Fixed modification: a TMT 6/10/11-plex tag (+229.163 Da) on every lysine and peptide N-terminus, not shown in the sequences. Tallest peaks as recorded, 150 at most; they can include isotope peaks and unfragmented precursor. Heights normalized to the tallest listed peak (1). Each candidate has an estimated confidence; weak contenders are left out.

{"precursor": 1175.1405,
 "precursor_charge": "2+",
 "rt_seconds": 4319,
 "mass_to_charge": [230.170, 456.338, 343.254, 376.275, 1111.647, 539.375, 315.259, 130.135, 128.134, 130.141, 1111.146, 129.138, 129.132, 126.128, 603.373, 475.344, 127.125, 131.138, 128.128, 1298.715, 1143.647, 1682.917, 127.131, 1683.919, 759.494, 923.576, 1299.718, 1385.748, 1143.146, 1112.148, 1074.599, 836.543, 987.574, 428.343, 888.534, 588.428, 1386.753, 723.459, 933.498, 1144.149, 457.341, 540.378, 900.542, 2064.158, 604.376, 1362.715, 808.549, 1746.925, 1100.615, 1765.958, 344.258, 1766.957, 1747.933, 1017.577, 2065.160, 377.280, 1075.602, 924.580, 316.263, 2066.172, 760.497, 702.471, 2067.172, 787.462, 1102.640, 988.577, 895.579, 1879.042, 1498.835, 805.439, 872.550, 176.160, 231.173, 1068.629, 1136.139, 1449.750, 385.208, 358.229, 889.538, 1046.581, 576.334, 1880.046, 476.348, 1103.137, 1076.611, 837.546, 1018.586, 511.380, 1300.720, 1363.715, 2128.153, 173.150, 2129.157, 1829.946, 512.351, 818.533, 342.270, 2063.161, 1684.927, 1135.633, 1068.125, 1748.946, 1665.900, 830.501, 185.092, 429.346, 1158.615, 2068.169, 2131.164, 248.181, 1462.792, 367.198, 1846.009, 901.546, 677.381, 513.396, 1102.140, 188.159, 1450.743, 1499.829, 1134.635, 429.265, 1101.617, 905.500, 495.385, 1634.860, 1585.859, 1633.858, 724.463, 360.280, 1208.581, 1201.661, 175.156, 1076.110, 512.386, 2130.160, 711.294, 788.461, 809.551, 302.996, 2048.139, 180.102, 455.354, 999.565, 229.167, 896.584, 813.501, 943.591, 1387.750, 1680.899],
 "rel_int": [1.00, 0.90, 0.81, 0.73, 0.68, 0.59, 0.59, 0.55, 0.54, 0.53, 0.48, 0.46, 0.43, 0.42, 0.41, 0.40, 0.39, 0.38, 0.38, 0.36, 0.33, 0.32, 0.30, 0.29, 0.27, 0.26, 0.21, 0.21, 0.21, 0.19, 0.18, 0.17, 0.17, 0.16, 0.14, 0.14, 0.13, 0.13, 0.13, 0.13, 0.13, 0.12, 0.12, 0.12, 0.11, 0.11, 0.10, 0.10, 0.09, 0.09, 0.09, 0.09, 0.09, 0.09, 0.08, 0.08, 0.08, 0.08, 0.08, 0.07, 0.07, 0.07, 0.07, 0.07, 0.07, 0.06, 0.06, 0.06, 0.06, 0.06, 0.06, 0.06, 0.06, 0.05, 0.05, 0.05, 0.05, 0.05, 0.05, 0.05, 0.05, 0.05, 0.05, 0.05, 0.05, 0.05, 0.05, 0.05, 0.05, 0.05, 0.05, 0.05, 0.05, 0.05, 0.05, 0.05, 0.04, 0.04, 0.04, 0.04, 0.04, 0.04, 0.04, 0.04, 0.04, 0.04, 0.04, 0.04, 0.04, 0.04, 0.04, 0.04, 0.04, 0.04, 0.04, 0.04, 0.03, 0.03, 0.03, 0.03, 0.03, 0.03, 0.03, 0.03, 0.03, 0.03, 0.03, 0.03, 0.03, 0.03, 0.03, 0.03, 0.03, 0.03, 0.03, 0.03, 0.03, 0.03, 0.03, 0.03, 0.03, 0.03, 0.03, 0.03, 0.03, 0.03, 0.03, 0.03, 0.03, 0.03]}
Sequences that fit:
1. ILM[Oxidation]PSLSPTM[Oxidation]EEGNIVK [99%]
Molecular formula: C97[13C]8H179N21[15N]2O32S2
Calculated mass: 2348.2737 Da
Protein match: Dihydrolipoamide acetyltransferase component of pyruvate dehydrogenase complex (PDHX, A0A3Q2H4F7)
Position in protein: 59-75
Taxon: Equus caballus
Observed mass: 2348.266 Da
Peak assignments:
376.275: y(1) +K
475.344: y(2) +V
588.428: y(3) +I
702.471: y(4) +N
759.494: y(5) +G
888.534: y(6) +E
1017.577: y(7) +E
1362.715: y(10) +PTM[Oxidation]
1449.750: y(11) +S
1746.925: y(14) +PSL
343.254: b(1) +I
456.338: b(2) +L
603.373: b(3) +M[Oxidation]
787.462: b(5) +PS
900.542: b(6) +L
987.574: b(7) +S
999.565: y(7)-H2O
1100.615: y(8)-CH4SO
1201.661: y(9)-CH4SO
1298.715: y(10)-CH4SO
1385.748: y(11)-CH4SO
1498.835: y(12)-CH4SO
1585.859: y(13)-CH4SO
1682.917: y(14)-CH4SO
1829.946: y(15)-CH4SO
539.375: b(3)-CH4SO
723.459: b(5)-CH4SO
836.543: b(6)-CH4SO
923.576: b(7)-CH4SO
315.259: a(1)
428.343: a(2)
872.550: a(6)
1143.146: parent-CH4SO(2+)
185.092: int. PS
385.208: int. PSLS
230.170: tag ion
126.128: reporter
127.125: reporter
127.131: reporter
128.128: reporter
128.134: reporter
129.132: reporter
129.138: reporter
130.135: reporter
130.141: reporter
131.138: reporter
231.173: tag ion iso1
316.263: a(1) iso1
344.258: b(1) iso1
377.280: y(1) iso1
429.346: a(2) iso1
457.341: b(2) iso1
476.348: y(2) iso1
540.378: b(3)-CH4SO iso1
604.376: b(3) iso1
724.463: b(5)-CH4SO iso1
760.497: y(5) iso1
788.461: b(5) iso1
837.546: b(6)-CH4SO iso1
889.538: y(6) iso1
901.546: b(6) iso1
924.580: b(7)-CH4SO iso1
988.577: b(7) iso1
1018.586: y(7) iso1
1101.617: y(8)-CH4SO iso1
1143.647: parent-CH4SO(2+) iso1
1144.149: parent-CH4SO(2+) iso2
1299.718: y(10)-CH4SO iso1
1300.720: y(10)-CH4SO iso2
1363.715: y(10) iso1
1386.753: y(11)-CH4SO iso1
1387.750: y(11)-CH4SO iso2
1450.743: y(11) iso1
1499.829: y(12)-CH4SO iso1
1683.919: y(14)-CH4SO iso1
1684.927: y(14)-CH4SO iso2
1747.933: y(14) iso1
1748.946: y(14) iso2

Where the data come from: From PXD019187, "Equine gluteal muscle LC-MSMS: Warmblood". The sample material stems from Equus caballus. Recorded for this sample: strain: Warmblood; material: gluteus medius muscle; mixed groups: myofibrillar myopathy and control horses in one TMT10 set; extract: RIPA buffer protein extract, tryptic peptides. Proteins were proteolysed with trypsin. Data acquired on Q Exactive HF.